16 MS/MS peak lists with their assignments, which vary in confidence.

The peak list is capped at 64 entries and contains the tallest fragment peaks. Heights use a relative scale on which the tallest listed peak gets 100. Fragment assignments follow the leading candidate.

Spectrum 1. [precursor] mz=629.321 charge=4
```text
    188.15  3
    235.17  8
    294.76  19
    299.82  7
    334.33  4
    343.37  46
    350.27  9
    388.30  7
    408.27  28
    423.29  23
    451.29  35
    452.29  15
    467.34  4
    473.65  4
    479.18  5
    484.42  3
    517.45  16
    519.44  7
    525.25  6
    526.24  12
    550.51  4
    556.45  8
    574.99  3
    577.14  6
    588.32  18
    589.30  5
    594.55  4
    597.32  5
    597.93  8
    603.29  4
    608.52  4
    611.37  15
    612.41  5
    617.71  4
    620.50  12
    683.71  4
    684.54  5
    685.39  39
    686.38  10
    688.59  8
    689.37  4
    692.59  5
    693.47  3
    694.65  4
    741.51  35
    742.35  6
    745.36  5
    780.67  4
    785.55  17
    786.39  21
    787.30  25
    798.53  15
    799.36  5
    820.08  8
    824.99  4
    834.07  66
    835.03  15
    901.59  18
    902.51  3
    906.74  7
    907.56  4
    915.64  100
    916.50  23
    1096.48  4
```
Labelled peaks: 451.29 [y1] | 588.32 [y2] | 294.76 [y2^2+] | 685.39 [y3] | 343.37 [y3^2+] | 517.45 [y6^2+] | 1096.48 [b8] | 741.51 [b11^2+] | 798.53 [b12^2+] | 834.07 [b13^2+] | 915.64 [b14^2+] | 901.59 [y5-H2O] | 589.30 [y2 isotope] | 686.38 [y3 isotope]
Top hit: (tmtpro)-FAGSGNEENRN(deam)NAYPHK(tmtpro)
Posterior probability: 0.75
Other candidates: (tmtpro)-FAGSGNEEN(deam)RNNAYPHK(tmtpro) - 0.10; (tmtpro)-FAGSGNEENRNN(deam)AYPHK(tmtpro) - 0.10
Localization is not certain.

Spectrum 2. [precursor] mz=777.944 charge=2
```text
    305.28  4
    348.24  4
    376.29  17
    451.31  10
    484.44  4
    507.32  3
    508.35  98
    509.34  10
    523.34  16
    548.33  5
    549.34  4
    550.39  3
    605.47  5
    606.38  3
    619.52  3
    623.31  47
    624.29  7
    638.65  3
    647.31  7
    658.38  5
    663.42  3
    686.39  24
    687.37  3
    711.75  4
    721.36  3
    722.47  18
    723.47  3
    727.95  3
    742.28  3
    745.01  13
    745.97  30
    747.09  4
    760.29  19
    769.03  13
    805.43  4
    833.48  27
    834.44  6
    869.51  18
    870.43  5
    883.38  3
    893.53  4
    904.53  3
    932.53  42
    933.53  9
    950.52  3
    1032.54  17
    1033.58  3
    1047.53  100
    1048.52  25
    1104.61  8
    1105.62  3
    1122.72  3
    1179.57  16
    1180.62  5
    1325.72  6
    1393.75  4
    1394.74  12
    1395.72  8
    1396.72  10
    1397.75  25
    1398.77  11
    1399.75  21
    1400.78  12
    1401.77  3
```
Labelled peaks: 451.31 [y1] | 508.35 [y2] | 623.31 [y3] | 722.47 [y4] | 869.51 [y5] | 1032.54 [y6] | 1179.57 [y7] | 376.29 [b1] | 523.34 [b2] | 686.39 [b3] | 833.48 [b4] | 932.53 [b5] | 1047.53 [b6] | 1104.61 [b7] | 348.24 [a1] | 658.38 [a3] | 805.43 [a4] | 904.53 [a5] | 769.03 [parent-H2O^2+] | 509.34 [y2 isotope] | 624.29 [y3 isotope] | 687.37 [b3 isotope] | 723.47 [y4 isotope] | 834.44 [b4 isotope] | 870.43 [y5 isotope] | 933.53 [b5 isotope] | 1033.58 [y6 isotope] | 1048.52 [b6 isotope] | 1105.62 [b7 isotope] | 1180.62 [y7 isotope]
Top hit: (tmtpro)-AFYFVN(deam)GK(tmtpro)
Posterior probability: 0.99
Chemical formula: C63[13C]14H113N11[15N]4O18
Theoretical neutral mass: 1553.8739 Da
Stretches of unproven order: none

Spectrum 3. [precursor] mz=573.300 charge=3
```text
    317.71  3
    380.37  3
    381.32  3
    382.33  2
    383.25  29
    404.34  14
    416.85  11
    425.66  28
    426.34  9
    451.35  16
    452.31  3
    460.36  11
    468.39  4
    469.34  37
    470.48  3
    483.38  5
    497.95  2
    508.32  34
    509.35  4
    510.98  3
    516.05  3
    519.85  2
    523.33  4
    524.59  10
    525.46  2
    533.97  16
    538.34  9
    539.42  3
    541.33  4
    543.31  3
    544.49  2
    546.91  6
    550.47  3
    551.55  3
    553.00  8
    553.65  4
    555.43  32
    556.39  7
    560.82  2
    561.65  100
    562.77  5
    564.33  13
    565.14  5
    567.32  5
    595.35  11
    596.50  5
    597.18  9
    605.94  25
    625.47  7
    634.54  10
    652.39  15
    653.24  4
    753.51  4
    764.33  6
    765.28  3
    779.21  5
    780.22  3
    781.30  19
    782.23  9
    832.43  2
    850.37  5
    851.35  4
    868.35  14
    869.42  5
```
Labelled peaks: 451.35 [y1] | 508.32 [y2] | 595.35 [y3] | 652.39 [y4] | 753.51 [y5] | 469.34 [y7^2+] | 781.30 [b6] | 868.35 [b7] | 605.94 [b11^2+] | 634.54 [b12^2+] | 416.85 [y6-H2O^2+] | 460.36 [y7-H2O^2+] | 425.66 [y6^2+ or b7-H2O^2+] | 533.97 [y8^2+ or b9^2+] | 452.31 [y1 isotope] | 509.35 [y2 isotope] | 596.50 [y3 isotope] | 653.24 [y4 isotope] | 782.23 [b6 isotope] | 869.42 [b7 isotope]
Top hit: QHC(cam)LLESPTGSGK(tmtpro)
Posterior probability: 0.99
Chemical formula: C66[13C]7H121N19[15N]2O24S
Theoretical neutral mass: 1716.8790 Da
Stretches of unproven order: Q1-E6

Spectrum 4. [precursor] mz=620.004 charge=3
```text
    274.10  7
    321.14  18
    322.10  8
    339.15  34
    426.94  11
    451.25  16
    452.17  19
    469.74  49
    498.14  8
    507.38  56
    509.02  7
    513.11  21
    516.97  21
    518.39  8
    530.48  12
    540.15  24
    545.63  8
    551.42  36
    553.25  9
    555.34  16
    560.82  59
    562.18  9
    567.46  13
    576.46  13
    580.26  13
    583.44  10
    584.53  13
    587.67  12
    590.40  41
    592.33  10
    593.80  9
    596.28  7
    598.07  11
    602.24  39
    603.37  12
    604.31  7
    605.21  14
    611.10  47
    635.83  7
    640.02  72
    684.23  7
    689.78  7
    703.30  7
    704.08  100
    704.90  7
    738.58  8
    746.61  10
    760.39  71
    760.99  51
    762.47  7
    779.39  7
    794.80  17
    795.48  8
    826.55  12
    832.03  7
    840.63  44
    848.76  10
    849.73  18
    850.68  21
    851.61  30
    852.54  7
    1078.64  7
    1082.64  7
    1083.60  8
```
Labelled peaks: 339.15 [y2] | 452.17 [y3] | 580.26 [y4] | 826.55 [y6] | 516.97 [b4^2+] | 590.40 [b5^2+] | 640.02 [b6^2+] | 704.08 [b7^2+] | 469.74 [b7^3+] | 760.39 [b8^2+] | 507.38 [b8^3+] | 840.63 [b9^2+] | 321.14 [y2-H2O] | 562.18 [y4-H2O]
Top hit: (tmtpro)-K(tmtpro)GTHFVQLC(cam)C(cam)
Posterior probability: 0.99
Chemical formula: C69[13C]14H134N18[15N]4O21S2
Theoretical neutral mass: 1856.9886 Da
Peptide ends: one end was not made by the enzyme
Stretches of unproven order: K1-H4

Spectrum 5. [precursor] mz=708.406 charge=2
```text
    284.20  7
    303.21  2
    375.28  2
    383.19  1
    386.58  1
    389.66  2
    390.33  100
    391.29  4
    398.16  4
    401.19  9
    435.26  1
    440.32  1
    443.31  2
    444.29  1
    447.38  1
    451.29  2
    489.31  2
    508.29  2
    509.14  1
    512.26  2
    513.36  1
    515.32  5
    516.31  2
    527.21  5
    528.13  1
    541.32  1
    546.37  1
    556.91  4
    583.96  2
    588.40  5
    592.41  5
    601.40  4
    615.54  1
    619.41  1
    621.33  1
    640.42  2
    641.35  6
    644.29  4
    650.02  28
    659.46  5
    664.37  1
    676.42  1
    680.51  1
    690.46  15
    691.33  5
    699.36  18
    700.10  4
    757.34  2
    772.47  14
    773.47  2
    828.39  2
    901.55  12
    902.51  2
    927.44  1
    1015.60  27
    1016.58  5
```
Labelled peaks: 401.19 [y4] | 515.32 [y5] | 644.29 [y6] | 588.40 [b3] | 659.46 [b4] | 772.47 [b5] | 901.55 [b6] | 1015.60 [b7] | 641.35 [b4-H2O] | 699.36 [parent-H2O^2+] | 516.31 [y5 isotope] | 773.47 [b5 isotope] | 902.51 [b6 isotope] | 1016.58 [b7 isotope]
Top hit: (tmtpro)-AIVAIENPADV
Posterior probability: 0.99
Chemical formula: C57[13C]7H107N13[15N]2O20
Theoretical neutral mass: 1414.7992 Da
Peptide ends: one end was not made by the enzyme
Stretches of unproven order: A1-V3, P8-V11

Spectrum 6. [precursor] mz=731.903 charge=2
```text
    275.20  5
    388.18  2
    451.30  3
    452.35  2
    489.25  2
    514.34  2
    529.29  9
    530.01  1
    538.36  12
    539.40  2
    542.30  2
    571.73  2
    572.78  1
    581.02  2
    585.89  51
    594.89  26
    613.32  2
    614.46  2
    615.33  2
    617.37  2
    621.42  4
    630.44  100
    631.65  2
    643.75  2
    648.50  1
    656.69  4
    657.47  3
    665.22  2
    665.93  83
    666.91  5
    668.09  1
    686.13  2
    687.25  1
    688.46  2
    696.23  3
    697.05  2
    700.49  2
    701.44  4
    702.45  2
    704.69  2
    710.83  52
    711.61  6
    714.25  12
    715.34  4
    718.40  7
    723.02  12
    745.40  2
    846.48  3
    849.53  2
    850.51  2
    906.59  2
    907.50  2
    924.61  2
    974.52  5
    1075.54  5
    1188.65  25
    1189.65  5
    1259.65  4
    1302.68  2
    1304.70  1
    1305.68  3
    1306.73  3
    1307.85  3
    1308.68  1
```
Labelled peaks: 275.20 [y3] | 388.18 [y4] | 617.37 [y6] | 745.40 [y7] | 718.40 [b3] | 846.48 [b4] | 974.52 [b5] | 1075.54 [b6] | 1188.65 [b7] | 1259.65 [b8] | 700.49 [b3-H2O] | 701.44 [b3-NH3] | 1302.68 [a9] | 723.02 [parent-H2O^2+] | 1189.65 [b7 isotope]
Top hit: (tmtpro)-NWIQQTIAAN
Posterior probability: 0.90
Chemical formula: C59[13C]7H104N16[15N]2O19
Theoretical neutral mass: 1461.7901 Da
Peptide ends: one end was not made by the enzyme
Stretches of unproven order: N1-I3, A9-N10

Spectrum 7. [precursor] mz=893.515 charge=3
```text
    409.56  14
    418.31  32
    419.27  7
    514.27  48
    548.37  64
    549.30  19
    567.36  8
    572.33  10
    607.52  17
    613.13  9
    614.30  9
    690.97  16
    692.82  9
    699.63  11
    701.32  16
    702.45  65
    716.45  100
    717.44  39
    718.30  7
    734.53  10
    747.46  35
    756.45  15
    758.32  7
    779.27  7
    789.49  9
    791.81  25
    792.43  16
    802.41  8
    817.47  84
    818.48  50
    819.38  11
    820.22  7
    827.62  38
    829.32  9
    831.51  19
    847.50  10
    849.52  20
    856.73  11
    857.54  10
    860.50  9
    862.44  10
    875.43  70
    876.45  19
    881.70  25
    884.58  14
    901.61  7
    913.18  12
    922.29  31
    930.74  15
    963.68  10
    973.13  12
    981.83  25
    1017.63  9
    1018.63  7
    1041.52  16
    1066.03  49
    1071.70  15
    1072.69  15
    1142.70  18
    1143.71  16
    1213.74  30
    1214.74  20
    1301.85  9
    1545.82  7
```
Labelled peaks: 548.37 [y2] | 716.45 [y4] | 817.47 [y5] | 1017.63 [y7] | 860.50 [y15^2+] | 418.31 [b1] | 614.30 [b3] | 901.61 [b6] | 1071.70 [b8] | 1142.70 [b9] | 1213.74 [b10] | 607.52 [b10^2+] | 981.83 [b18^2+] | 1066.03 [b20^2+] | 922.29 [b17-H2O^2+] | 701.32 [b12^2+ or b4] | 419.27 [b1 isotope] | 549.30 [y2 isotope] | 717.44 [y4 isotope] | 818.48 [y5 isotope] | 1214.74 [b10 isotope]
Top hit: (tmtpro)-LPVSSLGLAASTN(deam)GSSITPAPK(tmtpro) with an M+1 precursor
Posterior probability: 0.90
Chemical formula: C106[13C]14H203N25[15N]4O38
Theoretical neutral mass: 2676.5195 Da
Stretches of unproven order: P2-V3, S4-L6, S11-S15, S16-I17, P19-A20, P21-K22

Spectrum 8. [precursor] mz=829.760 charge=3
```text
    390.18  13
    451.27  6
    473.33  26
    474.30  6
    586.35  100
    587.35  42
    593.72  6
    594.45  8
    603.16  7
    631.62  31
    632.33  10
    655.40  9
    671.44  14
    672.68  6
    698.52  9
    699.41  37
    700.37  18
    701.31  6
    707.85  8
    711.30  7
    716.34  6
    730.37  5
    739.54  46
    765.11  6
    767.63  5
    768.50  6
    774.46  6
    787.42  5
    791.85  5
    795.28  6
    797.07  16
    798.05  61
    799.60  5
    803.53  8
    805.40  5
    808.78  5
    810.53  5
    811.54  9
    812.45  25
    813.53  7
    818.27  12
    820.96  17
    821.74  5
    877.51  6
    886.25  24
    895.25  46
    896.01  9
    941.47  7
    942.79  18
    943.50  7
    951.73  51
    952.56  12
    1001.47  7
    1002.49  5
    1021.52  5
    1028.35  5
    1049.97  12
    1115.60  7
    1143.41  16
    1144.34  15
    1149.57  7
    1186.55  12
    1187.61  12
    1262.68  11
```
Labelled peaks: 390.18 [y3] | 586.35 [y5] | 699.41 [y6] | 941.47 [y8] | 473.33 [b2] | 698.52 [b4] | 1001.47 [b7] | 1115.60 [b8] | 1186.55 [b9] | 716.34 [b12^2+] | 951.73 [b16^2+] | 1049.97 [b18^2+] | 768.50 [b5-NH3] | 707.85 [b12-H2O^2+ or b12-NH3^2+] | 895.25 [b15^2+ or y17^2+] | 474.30 [b2 isotope] | 587.35 [y5 isotope] | 700.37 [y6 isotope] | 1002.49 [b7 isotope]
Top hit: (tmtpro)-PAPQSSENAGTSDLELPVSQR
Posterior probability: 0.99
Chemical formula: C98[13C]7H172N28[15N]2O39
Theoretical neutral mass: 2486.2574 Da
Stretches of unproven order: P1-A2, P3-Q4, S5-E7, G10-S12, L14-E15, P17-V18, S19-R21

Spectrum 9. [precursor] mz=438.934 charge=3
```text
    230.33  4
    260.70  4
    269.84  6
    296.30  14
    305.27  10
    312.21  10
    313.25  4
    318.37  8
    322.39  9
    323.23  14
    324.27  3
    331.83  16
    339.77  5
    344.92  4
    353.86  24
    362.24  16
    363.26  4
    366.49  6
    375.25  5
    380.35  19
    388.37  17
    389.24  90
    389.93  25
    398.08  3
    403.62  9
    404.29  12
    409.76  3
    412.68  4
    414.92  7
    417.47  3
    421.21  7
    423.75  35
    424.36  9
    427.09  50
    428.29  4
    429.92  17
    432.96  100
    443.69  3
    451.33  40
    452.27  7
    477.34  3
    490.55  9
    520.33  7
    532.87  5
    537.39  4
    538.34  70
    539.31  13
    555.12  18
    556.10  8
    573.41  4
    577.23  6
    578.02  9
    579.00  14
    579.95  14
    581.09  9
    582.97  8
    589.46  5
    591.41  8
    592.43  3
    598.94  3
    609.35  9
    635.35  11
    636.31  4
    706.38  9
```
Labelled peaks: 451.33 [y1] | 538.34 [y2] | 609.35 [y3] | 305.27 [y3^2+] | 635.35 [b3] | 706.38 [b4] | 353.86 [b4^2+] | 389.24 [b5^2+] | 591.41 [y3-H2O] | 380.35 [b5-H2O^2+] | 423.75 [b6-H2O^2+] | 452.27 [y1 isotope] | 539.31 [y2 isotope] | 636.31 [b3 isotope]
Top hit: K(tmtpro)SDAASK(tmtpro)
Posterior probability: 0.45
Other candidates: (tmtpro)-KSDAASK(tmtpro) - 0.15
Localization is not certain.

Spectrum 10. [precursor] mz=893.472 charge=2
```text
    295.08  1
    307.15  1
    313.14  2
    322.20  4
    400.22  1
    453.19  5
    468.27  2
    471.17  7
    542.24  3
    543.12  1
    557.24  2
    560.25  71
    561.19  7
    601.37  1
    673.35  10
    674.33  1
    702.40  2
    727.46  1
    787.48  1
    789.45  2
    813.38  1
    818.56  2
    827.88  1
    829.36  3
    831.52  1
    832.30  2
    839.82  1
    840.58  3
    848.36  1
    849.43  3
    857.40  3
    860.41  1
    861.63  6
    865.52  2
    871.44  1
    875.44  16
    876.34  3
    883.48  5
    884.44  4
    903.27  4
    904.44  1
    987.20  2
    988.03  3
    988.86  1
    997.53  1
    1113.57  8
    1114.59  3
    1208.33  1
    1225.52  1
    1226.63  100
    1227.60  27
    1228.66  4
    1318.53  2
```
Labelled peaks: 560.25 [y6] | 673.35 [y7] | 883.48 [y9] | 468.27 [b1] | 1113.57 [b7] | 1226.63 [b8] | 542.24 [y6-H2O] | 875.44 [a5] | 543.12 [y6-H2O isotope] | 561.19 [y6 isotope] | 1114.59 [b7 isotope] | 1227.60 [b8 isotope]
Top hit: (tmtpro)-YFSSNPIIPSQSAA
Posterior probability: 0.90
Chemical formula: C75[13C]7H125N17[15N]2O25
Theoretical neutral mass: 1784.9270 Da
Peptide ends: one end was not made by the enzyme
Stretches of unproven order: F2-N5, P6-I7, P9-A14

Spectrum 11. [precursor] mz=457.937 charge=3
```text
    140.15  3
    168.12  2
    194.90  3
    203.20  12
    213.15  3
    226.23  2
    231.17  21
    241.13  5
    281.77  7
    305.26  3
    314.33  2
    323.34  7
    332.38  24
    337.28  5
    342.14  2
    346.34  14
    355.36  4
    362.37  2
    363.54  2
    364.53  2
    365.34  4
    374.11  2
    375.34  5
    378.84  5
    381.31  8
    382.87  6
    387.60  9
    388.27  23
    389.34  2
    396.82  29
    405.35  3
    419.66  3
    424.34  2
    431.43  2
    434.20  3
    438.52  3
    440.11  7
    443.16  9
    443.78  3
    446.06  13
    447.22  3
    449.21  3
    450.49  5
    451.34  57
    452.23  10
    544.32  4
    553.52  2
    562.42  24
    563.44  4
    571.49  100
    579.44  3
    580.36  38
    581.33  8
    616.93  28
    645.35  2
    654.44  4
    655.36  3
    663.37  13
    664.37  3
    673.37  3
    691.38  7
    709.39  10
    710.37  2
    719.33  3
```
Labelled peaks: 451.34 [y1] | 579.44 [y3] | 663.37 [b3] | 332.38 [b3^2+] | 562.42 [b2 or y3-NH3] | 452.23 [y1 isotope] | 664.37 [b3 isotope]
Top hit: (tmtpro)-AWTEGAK(tmtpro) with an M+1 precursor
Posterior probability: 0.85
Chemical formula: C50[13C]14H101N11[15N]4O17
Theoretical neutral mass: 1369.7851 Da
Stretches of unproven order: A1-T3, G5-A6

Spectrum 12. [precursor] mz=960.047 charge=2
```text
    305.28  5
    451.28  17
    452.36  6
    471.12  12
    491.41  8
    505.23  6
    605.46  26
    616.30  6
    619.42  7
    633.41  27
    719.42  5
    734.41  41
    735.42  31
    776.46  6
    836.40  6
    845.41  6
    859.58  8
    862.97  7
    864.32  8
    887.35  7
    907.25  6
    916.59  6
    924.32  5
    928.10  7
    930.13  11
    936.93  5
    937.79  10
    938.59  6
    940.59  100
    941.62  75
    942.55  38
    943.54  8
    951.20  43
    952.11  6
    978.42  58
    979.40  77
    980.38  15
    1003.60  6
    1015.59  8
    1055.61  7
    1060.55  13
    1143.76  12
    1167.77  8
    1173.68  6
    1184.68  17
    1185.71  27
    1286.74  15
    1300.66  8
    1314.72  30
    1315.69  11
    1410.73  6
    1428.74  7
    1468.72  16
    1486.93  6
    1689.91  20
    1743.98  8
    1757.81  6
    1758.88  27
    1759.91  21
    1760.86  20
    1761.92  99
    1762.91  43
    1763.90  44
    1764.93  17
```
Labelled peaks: 451.28 [y1] | 940.59 [y3] | 1055.61 [y4] | 1184.68 [y5] | 491.41 [b1] | 619.42 [b2] | 734.41 [b3] | 978.42 [b5] | 1167.77 [y5-NH3] | 1410.73 [y7-NH3] | 845.41 [b4-H2O] | 452.36 [y1 isotope] | 941.62 [y3 isotope]
Top hit: (tmtpro)-WQDEDGK(tmtpro)K(tmtpro) with an M+1 precursor
Posterior probability: 0.99
Chemical formula: C67[13C]21H139N15[15N]6O25
Theoretical neutral mass: 1917.0778 Da
Stretches of unproven order: G6-K7

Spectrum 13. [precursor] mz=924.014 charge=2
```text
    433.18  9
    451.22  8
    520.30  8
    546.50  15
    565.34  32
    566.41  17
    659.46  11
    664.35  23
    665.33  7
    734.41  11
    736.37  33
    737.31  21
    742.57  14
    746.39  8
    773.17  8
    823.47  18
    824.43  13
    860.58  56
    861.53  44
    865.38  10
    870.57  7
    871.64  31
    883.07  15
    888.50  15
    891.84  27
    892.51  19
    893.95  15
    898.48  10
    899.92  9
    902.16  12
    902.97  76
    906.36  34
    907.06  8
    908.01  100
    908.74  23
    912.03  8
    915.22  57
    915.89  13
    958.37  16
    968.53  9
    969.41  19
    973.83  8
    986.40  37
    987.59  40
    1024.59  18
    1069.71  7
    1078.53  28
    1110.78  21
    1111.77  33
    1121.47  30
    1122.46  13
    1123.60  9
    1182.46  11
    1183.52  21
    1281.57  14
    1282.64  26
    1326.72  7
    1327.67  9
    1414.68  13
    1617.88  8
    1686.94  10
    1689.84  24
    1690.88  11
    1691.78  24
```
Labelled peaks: 451.22 [y1] | 565.34 [y3] | 664.35 [y4] | 860.58 [y6] | 1110.78 [y8] | 1326.72 [y10] | 433.18 [b1] | 520.30 [b2] | 736.37 [b4] | 823.47 [b5] | 986.40 [b6] | 1182.46 [b8] | 1281.57 [b9] | 746.39 [y5-NH3] | 968.53 [b6-H2O] | 969.41 [b6-NH3] | 665.33 [y4 isotope]
Top hit: (tmtpro)-QSTDSYPVVGGK(tmtpro) with an M+1 precursor
Posterior probability: 0.99
Chemical formula: C69[13C]14H134N16[15N]4O26
Theoretical neutral mass: 1845.0129 Da
Stretches of unproven order: T3-D4, P7-V8

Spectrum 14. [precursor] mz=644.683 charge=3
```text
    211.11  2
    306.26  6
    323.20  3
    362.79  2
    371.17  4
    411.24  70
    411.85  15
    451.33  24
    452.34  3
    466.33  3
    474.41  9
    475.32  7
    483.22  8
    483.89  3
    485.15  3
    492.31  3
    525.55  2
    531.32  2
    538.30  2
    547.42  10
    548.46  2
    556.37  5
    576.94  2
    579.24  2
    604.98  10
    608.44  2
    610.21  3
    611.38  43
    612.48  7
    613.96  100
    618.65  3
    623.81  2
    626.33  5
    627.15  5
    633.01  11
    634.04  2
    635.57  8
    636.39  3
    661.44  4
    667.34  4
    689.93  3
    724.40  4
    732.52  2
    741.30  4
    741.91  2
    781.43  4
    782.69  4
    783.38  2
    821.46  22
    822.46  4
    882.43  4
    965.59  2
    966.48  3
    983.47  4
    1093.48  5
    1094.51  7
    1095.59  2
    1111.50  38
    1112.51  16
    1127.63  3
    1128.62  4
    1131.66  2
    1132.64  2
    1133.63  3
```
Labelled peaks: 451.33 [y1] | 611.38 [y2] | 724.40 [y3] | 821.46 [y4] | 411.24 [y4^2+] | 633.01 [y8^2+] | 689.93 [y9^2+] | 667.34 [b6] | 781.43 [b7] | 882.43 [b8] | 983.47 [b9] | 492.31 [b9^2+] | 1111.50 [b10] | 556.37 [b10^2+] | 604.98 [b11^2+] | 661.44 [b12^2+] | 741.30 [b13^2+] | 1133.63 [y7-H2O] | 966.48 [b9-NH3] | 1093.48 [b10-H2O] | 1094.51 [b10-NH3] | 547.42 [b10-H2O^2+] | 452.34 [y1 isotope] | 612.48 [y2 isotope] | 822.46 [y4 isotope] | 1095.59 [b10-NH3 isotope] | 1112.51 [b10 isotope]
Top hit: NPGVWLNTTQPLC(cam)K(tmtpro)
Posterior probability: 0.99
Chemical formula: C80[13C]7H139N21[15N]2O24S
Theoretical neutral mass: 1931.0260 Da
Stretches of unproven order: N1-W5

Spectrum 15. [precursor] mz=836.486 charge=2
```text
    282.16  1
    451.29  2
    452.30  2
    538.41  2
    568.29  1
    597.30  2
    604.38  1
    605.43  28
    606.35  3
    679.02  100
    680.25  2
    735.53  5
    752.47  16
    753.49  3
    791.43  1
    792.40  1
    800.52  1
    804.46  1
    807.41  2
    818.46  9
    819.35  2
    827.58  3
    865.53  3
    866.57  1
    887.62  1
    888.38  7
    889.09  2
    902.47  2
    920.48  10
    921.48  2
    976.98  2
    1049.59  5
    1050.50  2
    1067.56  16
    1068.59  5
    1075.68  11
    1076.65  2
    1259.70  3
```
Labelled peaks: 451.29 [y1] | 605.43 [y3] | 752.47 [y4] | 865.53 [y5] | 1075.68 [y7] | 1259.70 [y9] | 679.02 [y10^2+] | 597.30 [b6] | 807.41 [b8] | 920.48 [b9] | 1067.56 [b10] | 902.47 [b9-H2O] | 1049.59 [b10-H2O] | 827.58 [parent-H2O^2+] | 606.35 [y3 isotope] | 753.49 [y4 isotope] | 866.57 [y5 isotope] | 921.48 [b9 isotope] | 1068.59 [b10 isotope] | 1076.65 [y7 isotope]
Top hit: DSLPPSPLLFPGK(tmtpro)
Posterior probability: 0.99
Chemical formula: C73[13C]7H127N15[15N]2O21
Theoretical neutral mass: 1670.9568 Da
Stretches of unproven order: D1-L3, P5-S6, P7-L8, P11-G12

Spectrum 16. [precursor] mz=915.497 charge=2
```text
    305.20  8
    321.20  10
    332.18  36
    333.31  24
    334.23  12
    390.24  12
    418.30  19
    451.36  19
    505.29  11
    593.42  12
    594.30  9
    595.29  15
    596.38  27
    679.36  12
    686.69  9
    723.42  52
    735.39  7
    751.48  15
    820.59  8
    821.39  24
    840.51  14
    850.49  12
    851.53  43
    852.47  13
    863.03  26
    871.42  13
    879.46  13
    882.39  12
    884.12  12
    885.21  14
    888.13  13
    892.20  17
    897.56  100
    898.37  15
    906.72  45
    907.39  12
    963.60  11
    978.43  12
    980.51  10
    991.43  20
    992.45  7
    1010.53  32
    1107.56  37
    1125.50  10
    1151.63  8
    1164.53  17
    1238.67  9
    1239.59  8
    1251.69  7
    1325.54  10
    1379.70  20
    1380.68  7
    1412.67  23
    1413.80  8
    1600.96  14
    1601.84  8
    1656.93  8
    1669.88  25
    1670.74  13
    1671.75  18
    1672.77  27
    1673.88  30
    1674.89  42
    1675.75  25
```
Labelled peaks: 451.36 [y1] | 723.42 [y4] | 852.47 [y5] | 980.51 [y6] | 1151.63 [y8] | 1238.67 [y9] | 1325.54 [y10] | 1412.67 [y11] | 418.30 [b1] | 505.29 [b2] | 679.36 [b4] | 850.49 [b6] | 978.43 [b7] | 1107.56 [b8] | 1164.53 [b9] | 1251.69 [b10] | 1379.70 [b11] | 390.24 [a1] | 906.72 [parent-H2O^2+] | 1239.59 [y9 isotope] | 1380.68 [b11 isotope] | 1413.80 [y11 isotope]
Top hit: (tmtpro)-LSSSGNQEGSQK(tmtpro)
Posterior probability: 0.99
Chemical formula: C63[13C]14H130N18[15N]4O28
Theoretical neutral mass: 1828.9776 Da
Peptide ends: one end was not made by the enzyme
Stretches of unproven order: G5-N6

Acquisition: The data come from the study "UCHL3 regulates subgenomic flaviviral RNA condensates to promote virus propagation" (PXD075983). Species: Homo sapiens. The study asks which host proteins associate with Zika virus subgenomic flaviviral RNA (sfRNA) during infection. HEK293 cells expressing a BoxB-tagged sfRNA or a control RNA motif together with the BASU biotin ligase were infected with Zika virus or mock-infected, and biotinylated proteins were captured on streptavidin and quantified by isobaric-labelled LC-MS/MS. Recorded for this sample: strain: HEK293; material: streptavidin pulldown of cell lysate; extract: biotinylated proteins (BASU proximity labelling, streptavidin enrichment); mixed conditions: ZIKV sfRNA-BoxB or control RNA motif, Zika virus or mock infection. Protein digestion was performed with trypsin. Fragment spectra were generated by CID and measured on Q Exactive HF. Expect fragment mass errors of up to 0.5 m/z.